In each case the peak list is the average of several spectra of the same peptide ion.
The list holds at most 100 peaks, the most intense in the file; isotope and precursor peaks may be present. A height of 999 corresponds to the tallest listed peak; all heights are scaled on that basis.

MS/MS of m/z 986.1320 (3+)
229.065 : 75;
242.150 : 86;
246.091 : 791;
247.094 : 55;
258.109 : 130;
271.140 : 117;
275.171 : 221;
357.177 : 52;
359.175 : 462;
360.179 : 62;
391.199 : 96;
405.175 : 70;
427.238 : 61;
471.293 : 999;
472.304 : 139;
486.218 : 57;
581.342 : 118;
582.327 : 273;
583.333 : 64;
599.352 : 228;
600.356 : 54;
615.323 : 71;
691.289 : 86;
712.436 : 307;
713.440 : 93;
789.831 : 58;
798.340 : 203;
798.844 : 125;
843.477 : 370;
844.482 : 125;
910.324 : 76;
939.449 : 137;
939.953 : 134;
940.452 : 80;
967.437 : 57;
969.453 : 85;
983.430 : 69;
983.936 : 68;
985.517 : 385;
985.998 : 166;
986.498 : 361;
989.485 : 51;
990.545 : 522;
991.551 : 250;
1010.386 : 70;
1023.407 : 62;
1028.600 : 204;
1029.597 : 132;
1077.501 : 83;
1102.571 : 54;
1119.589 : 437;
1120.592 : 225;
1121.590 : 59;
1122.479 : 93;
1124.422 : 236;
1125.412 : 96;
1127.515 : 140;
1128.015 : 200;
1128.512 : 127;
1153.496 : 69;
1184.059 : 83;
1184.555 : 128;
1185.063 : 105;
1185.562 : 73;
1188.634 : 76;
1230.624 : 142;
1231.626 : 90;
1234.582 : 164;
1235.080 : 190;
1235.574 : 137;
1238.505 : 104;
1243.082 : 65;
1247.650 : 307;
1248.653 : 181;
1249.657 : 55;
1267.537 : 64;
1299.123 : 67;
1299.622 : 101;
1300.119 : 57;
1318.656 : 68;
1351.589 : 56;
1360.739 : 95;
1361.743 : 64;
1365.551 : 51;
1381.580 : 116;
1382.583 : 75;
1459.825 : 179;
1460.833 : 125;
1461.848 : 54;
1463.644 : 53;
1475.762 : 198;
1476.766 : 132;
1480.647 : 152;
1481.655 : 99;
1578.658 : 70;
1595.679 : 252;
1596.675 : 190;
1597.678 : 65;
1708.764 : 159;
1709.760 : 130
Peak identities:
mz,ion
275.171,y3 +GAK
471.293,y5 +PV
599.352,y6 +Q
712.436,y7 +I
843.477,y8 +M
990.545,y9 +F
1119.589,y10 +E
1247.650,y11 +Q
1360.739,y12 +I
1475.762,y13 +D
246.091,b2 +MN
359.175,b3 +I
967.437,b9
1153.496,b11 +AD
1267.537,b12 +N
582.327,y6-NH3
1102.571,y10-NH3
1230.624,y11-NH3
615.323,y11-H2O++
229.065,b2-NH3
1365.551,b13-NH3
1578.658,b15-H2O
789.831,b15-H2O++
939.449,a9
242.150,int. IQ
258.109,int. QE
357.177,int. DIQ
405.175,int. QEF
486.218,int. DIQE
247.094,b2 13C
360.179,b3 13C
472.304,y5 13C
583.333,y6-NH3 13C
600.356,y6 13C
713.440,y7 13C
844.482,y8 13C
940.452,a9 13C
991.551,y9 13C
1120.592,y10 13C
1121.590,y10 13C2
1231.626,y11-NH3 13C
1248.653,y11 13C
1249.657,y11 13C2
1361.743,y12 13C
1476.766,y13 13C
Match: MNIIN(deam)GGEHADNN(deam)VDIQEFMIQPVGAK
Posterior probability: 90%
Not ruled out: MNIIN(deam)GGEHADN(deam)NVDIQEFMIQPVGAK, 10%
The site of the modification is ambiguous.
Modifications: deamidation on N5 and deamidation on N13 | Elemental formula: C126H198N34O44S2 | Stretches of unproven order: M1-N2, I4-H9, A10-D11, N13-V14, P23-V24, G25-K27

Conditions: Sample source (organism): Escherichia coli. MS/MS fragmentation: HCD.